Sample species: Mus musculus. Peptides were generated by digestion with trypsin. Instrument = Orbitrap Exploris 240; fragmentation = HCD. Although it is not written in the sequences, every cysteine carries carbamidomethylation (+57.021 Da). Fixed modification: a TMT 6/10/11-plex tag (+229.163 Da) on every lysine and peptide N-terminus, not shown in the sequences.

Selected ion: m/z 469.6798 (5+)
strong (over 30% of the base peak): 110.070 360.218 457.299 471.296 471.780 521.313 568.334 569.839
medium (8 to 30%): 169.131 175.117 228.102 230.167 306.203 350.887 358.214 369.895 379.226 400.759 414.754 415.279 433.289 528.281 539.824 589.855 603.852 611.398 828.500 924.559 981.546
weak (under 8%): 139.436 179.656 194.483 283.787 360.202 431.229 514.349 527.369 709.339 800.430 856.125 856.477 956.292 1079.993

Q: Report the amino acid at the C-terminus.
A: Arginine, symbol R.

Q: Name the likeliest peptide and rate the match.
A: TLRDLIHGAPVGKPAANR
Posterior probability: 0.99
Other possibilities: none in contention

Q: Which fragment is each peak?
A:
110.070 imm. H
471.296 b6++
569.839 y9++
471.780 y7++
568.334 b8++
360.218 b7+++
521.313 y8++
414.754 b5++
230.167 tag ion
358.214 b4++
528.281 y5
603.852 b9++
175.117 y1
379.226 b8+++
539.824 b7++
828.500 b5
415.279 internal-GK
611.398 internal-PVGK
924.559 b6-NH3
514.349 internal-VGK
431.229 y4

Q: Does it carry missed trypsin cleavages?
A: Total missed: 1 (after R3).